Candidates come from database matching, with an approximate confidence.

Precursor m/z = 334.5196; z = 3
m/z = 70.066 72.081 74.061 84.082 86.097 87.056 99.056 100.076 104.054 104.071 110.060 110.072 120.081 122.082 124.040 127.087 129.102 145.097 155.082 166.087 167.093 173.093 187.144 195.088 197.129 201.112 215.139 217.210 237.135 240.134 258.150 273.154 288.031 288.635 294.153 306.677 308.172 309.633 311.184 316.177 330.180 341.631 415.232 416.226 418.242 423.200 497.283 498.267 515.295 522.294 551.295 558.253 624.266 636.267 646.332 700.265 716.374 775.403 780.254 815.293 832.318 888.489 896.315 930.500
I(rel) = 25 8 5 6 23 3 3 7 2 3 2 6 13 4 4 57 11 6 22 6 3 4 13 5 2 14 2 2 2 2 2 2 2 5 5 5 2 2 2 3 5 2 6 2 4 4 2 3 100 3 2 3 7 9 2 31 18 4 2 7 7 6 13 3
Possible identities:
1) ATIGHVEKF (99%)
Elemental formula: C46H72N12O13 | Mass error: +2.8 ppm | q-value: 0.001 | Protein match: Polycomb group RING finger protein 6 (PCGF6, Q9BYE7) | Residues: 283-291 | Taxon: Homo sapiens | Neutral mass: 1000.537 Da
Assignments:
- 72.081: immonium V
- 74.061: immonium T
- 84.082: immonium K-17
- 86.097: immonium L/I
- 110.072: immonium H
- 120.081: immonium F
- 145.097: a2
- 155.082: b2-18
- 166.087: y1
- 173.093: b2
- 308.172: internal IGH
- 330.180: y5^2+
- 415.232: y7^2+
- 423.200: internal GHVE
- 522.294: y4
- 716.374: y6
- 930.500: y8

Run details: Source species: Homo sapiens. Sample details: extract: MHC class I immunoprecipitated peptides. The samples were not digested with a protease. Instrument | orbitrap.